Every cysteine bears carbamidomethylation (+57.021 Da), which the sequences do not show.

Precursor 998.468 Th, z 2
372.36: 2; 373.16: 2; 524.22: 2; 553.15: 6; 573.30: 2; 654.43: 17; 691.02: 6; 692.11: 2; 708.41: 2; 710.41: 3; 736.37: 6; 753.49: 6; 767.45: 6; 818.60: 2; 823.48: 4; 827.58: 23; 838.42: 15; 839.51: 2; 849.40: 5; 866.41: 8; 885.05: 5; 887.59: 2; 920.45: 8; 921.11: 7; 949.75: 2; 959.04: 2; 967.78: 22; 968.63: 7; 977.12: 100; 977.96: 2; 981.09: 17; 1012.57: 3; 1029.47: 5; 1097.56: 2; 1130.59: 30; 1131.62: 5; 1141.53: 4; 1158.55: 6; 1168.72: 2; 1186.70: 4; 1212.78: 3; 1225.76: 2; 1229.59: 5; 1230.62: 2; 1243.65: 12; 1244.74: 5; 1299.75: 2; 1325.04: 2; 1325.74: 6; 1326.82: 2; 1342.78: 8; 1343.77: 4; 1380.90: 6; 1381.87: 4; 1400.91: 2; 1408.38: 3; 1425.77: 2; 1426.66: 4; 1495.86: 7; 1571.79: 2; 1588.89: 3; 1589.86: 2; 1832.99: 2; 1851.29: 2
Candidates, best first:
  [Carbamyl]-LADSADHLYEALTYQDK (fairly confident)
Modifications: carbamylation on the N-terminus; Formula: C87H130N22O32; Source protein: Oligopeptidase PepF (pepF, O31605); Stretches of unproven order: S4-A5, Y14-K17
Annotated peaks: 373.16 y3-NH3; 553.15 y4; 654.43 y5; 691.02 y11^2; 753.49 b7; 767.45 y6; 827.58 y14^2; 838.42 y7; 839.51 y7 13C; 866.41 b8; 885.05 y15^2; 920.45 y16^2; 967.78 y8; 968.63 y8 13C; 1029.47 b9; 1130.59 y9; 1131.62 y9 13C; 1158.55 b10; 1225.76 y10-H2O; 1229.59 b11; 1230.62 b11 13C; 1243.65 y10; 1244.74 y10 13C; 1342.78 b12; 1343.77 b12 13C; 1380.90 y11; 1381.87 y11 13C; 1425.77 b13-H2O; 1495.86 y12; 1588.89 b14-H2O; 1589.86 b14-H2O 13C

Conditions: Sample species: Bacillus subtilis subsp. subtilis str. 168. Sample details: strain: 168 trp+; material: cells; extract: Lys-C digest; method: LTQ Orbitrap Elite, CID. Fragmentation = CID. Low-resolution MS/MS; allow 0.5 m/z on fragment masses.